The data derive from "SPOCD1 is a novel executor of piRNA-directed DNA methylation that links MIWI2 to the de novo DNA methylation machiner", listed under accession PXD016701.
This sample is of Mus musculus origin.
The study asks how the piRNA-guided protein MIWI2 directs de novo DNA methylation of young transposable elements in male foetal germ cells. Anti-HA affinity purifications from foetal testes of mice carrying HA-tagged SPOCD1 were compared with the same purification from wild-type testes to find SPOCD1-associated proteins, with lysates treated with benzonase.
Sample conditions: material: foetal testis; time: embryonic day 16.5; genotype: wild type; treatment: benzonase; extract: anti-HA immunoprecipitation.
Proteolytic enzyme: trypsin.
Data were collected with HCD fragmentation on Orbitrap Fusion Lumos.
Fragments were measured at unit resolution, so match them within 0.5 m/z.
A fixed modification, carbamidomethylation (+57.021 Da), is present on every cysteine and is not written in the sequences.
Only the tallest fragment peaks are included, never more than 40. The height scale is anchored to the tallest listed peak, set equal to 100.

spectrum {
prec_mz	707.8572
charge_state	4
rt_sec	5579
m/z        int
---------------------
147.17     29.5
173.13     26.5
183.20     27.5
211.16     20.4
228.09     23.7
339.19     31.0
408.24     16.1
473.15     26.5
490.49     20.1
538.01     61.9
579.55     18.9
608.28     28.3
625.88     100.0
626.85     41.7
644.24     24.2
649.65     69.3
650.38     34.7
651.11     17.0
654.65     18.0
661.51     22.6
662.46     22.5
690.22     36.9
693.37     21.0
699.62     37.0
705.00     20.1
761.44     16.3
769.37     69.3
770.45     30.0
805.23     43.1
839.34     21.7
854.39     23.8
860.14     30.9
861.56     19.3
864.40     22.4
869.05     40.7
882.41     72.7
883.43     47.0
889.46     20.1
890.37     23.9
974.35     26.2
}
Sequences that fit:
#1 THSGLTDGIPLQSISAPGSGIW(kyn)SDGKDK (possible, 40%)
Measured neutral mass: 2827.400 Da
Peaks accounted for: 147.17 y1, 839.34 y7, 625.88 y12(2+), 661.51 y13(2+), 705.00 y14(2+), 761.44 y15(2+), 805.23 y16(2+), 869.05 y17(2+), 974.35 y19(2+), 769.37 b8, 882.41 b9, 490.49 b10(2+), 654.65 b13(2+), 211.16 a2, 854.39 a9, 649.65 y19(3+) or y6, 864.40 b9-H2O or y26(3+), 770.45 b8 iso1, 883.43 b9 iso1